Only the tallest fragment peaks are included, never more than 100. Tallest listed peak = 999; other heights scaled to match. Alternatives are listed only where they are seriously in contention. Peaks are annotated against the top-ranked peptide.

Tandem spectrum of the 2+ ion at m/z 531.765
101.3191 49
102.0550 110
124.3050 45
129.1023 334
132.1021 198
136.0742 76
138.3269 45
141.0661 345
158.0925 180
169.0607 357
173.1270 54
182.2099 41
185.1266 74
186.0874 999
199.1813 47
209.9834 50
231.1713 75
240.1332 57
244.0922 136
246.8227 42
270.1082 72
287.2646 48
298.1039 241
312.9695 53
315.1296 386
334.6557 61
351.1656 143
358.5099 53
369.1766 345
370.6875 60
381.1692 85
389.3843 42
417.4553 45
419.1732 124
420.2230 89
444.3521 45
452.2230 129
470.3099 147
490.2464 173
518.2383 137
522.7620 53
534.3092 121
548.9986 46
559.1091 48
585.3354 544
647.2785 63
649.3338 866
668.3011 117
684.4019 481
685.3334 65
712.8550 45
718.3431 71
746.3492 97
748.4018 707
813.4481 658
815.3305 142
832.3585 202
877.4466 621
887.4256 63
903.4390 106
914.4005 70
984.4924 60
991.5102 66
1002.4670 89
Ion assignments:
132.1021	y1 +L
231.1713	y2 +V
534.3092	y4 +RM(+15.99)
649.3338	y5 +D
748.4018	y6 +V
877.4466	y7 +E
186.0874	b2 +AN
315.1296	b3 +E
685.3334	b6 +VDR
832.3585	b7 +M(+15.99)
470.3099	y4-CH4SO
585.3354	y5-CH4SO
684.4019	y6-CH4SO
813.4481	y7-CH4SO
169.0607	b2-NH3
298.1039	b3-NH3
668.3011	b6-NH3
334.6557	b6-NH3^2+
815.3305	b7-NH3
914.4005	b8-NH3
158.0925	a2
522.7620	precursor-H2O^2+
244.0922	internal NE
419.1732	internal DRM(+15.99)
518.2383	internal VDRM(+15.99)
102.0550	imm. E
Peptide: ANEVDRM(+15.99)VL 99%
PTMs: oxidation on M7
Share of listed intensity explained: 70%
Bond coverage: 7 of 8
Stretches of unproven order: A1-N2

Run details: The specimen is from Homo sapiens. Fragmentation: HCD.